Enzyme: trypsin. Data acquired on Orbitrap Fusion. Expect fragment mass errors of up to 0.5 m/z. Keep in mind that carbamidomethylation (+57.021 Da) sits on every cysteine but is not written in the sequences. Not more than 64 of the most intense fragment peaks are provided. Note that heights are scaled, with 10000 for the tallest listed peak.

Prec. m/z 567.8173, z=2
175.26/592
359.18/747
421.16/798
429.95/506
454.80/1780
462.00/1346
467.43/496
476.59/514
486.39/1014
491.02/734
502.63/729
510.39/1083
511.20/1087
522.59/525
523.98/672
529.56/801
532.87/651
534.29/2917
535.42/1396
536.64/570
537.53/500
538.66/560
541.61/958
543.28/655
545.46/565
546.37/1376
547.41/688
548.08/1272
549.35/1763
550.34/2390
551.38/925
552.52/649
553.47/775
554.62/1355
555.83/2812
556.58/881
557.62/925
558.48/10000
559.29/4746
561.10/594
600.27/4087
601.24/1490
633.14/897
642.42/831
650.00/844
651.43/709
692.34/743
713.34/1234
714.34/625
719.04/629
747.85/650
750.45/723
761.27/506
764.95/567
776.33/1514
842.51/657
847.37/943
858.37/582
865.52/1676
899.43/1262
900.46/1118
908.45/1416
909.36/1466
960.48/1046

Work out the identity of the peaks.
mz,ion
175.26,y1
359.18,y3
651.43,y5
750.45,y6
865.52,y7
511.20,y8²⁺
776.33,b6
847.37,b7
960.48,b8
558.48,precursor-H2O²⁺

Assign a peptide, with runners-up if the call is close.
IRDVYEALR
Certainty: very high
Lower-ranked matches: none

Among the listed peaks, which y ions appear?
y1, y3, y5, y6, y7 and y8.

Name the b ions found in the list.
b6, b7 and b8.